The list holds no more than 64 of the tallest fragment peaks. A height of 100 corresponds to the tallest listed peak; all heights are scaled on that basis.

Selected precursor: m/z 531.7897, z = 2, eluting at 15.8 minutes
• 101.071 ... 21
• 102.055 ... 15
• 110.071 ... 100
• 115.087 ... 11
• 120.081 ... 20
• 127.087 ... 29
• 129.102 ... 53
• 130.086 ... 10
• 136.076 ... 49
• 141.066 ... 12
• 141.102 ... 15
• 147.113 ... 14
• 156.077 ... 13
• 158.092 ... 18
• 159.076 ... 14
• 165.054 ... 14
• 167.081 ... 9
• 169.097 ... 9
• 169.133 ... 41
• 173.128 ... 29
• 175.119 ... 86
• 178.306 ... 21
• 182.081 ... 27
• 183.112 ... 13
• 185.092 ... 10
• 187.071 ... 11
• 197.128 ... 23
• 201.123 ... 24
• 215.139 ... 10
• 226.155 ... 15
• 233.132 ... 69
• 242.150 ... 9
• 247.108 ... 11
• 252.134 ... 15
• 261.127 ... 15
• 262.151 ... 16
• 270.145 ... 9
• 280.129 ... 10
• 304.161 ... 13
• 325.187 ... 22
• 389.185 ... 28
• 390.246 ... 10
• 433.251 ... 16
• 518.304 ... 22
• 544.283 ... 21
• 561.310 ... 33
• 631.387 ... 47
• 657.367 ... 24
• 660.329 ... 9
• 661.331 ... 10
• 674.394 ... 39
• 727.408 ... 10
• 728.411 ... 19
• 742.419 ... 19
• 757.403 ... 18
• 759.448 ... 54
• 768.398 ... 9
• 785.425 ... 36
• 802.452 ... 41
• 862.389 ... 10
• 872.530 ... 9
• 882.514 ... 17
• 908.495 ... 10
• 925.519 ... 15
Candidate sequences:
1. M(+15.99)LQIQSK(+43.01)R (confidence 85%)
PTMs: oxidation on M1 and carbamylation on K7
Molecular formula: C43H79N15O14S
Matched intensity: 34%
Observed mass: 1061.565 Da
Residues the ladder does not order: M1-L2, S6-K7
Fragment ions:
y1: 175.119
a2: 233.132
y6: 802.452
y5: 674.394
y6-NH3: 785.425
y4: 561.310
b3: 389.185
y5-NH3: 657.367
b2-CH4SO: 197.128
b3-CH4SO: 325.187
immonium Q: 101.071
y4-NH3: 544.283
y1-NH3: 158.092
y3: 433.251
b2: 261.127

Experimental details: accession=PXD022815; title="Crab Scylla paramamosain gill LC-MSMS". The sample is from Scylla paramamosain. The digestion used trypsin. Instrument: Orbitrap Fusion Lumos, HCD.